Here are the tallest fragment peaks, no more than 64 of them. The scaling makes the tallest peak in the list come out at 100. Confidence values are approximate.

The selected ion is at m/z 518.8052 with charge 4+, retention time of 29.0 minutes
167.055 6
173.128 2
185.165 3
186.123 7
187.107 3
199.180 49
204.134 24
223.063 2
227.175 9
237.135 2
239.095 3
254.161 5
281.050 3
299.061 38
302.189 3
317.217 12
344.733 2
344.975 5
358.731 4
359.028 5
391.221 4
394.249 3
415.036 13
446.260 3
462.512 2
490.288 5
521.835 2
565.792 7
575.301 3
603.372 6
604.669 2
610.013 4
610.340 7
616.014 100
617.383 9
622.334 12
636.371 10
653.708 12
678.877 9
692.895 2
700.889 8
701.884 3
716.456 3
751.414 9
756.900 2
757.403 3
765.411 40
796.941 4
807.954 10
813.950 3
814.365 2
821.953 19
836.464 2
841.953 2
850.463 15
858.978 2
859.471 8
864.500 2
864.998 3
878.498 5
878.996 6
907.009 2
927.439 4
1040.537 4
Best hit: IIPRHVLLAVRNDEELGK (99%)
PTMs: none; Molecular formula: C92H158N28O26; Error: +0.7 ppm; Bond coverage: 11 of 17; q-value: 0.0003; Measured neutral mass: 2071.192 Da; Order taken from the database: P3-R4, A9-D13, G17-K18
Annotated peaks:
y16(3+)	616.014
a2	199.180
y2	204.134
y17(3+)	653.708
y3	317.217
y11(2+)	622.334
b2	227.175
y12(2+)	678.877
b5	617.383
y10(2+)	565.792
y2-H2O	186.123
internal PRHVL	603.372
b15(2+) isotope	878.996
internal PR	254.161
internal PRHV	490.288
b15(2+)	878.498
y14(2+)	796.941
b6(2+)	358.731
internal PRH	391.221
y2-NH3	187.107
y5	575.301
b6	716.456
y4	446.260
internal HV	237.135

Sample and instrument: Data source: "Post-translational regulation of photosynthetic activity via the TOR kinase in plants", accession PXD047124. Source species: Nicotiana benthamiana. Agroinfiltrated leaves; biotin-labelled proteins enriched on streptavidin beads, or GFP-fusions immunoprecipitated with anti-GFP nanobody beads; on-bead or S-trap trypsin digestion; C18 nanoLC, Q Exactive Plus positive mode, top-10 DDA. The proteins were cleaved with trypsin. Peptide fragmentation: HCD.